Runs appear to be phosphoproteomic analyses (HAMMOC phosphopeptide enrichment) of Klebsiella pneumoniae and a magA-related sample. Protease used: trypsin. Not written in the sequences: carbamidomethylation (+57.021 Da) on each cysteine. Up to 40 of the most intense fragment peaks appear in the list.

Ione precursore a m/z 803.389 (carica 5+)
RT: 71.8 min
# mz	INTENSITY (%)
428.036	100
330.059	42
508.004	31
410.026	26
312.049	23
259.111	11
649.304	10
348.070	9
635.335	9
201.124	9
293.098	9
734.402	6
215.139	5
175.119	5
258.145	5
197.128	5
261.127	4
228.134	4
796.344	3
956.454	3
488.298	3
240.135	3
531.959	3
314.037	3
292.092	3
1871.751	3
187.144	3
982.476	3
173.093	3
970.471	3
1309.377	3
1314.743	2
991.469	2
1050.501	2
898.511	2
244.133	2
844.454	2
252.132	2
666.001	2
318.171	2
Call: RAFIM(ox)VLDSFGIGATEDADRFGDVGADTLGHIAEACAK
Confidence: low, 60%
Alternatives: other (low, 40%)
Annotation: y2-NH3 (201.12) | b5++ (318.17) | b4 (488.30) | b5 (635.34) | y6 (649.30) | b6 (734.40) | b8-CH4SO (898.51)